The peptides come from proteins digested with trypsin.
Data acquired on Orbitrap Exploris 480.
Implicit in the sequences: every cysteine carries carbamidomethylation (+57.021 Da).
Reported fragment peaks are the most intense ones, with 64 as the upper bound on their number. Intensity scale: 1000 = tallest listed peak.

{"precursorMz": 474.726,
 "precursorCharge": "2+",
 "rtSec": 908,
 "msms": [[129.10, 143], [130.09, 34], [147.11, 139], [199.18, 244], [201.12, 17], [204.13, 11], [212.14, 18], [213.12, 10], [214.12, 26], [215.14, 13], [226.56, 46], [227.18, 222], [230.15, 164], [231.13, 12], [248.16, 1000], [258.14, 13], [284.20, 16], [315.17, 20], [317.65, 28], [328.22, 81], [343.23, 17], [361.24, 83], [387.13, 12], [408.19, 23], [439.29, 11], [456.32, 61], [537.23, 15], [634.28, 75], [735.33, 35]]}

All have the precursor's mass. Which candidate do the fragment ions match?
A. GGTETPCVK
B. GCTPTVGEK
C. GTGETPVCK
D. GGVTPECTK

D
b and y ions matched to peaks: 1 for A, 1 for B, 1 for C and 9 for D.

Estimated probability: 0.99
Ion assignments: y1 at 147.11, y2 at 248.16, y3 at 408.19, y4 at 537.23, y5 at 634.28, y5++ at 317.65, y6 at 735.33, b3 at 214.12, b4 at 315.17, y1-H2O at 129.10, y1-NH3 at 130.09, y2-H2O at 230.15, y2-NH3 at 231.13, VT internal at 201.12, GVT internal at 258.14, PEC internal at 387.13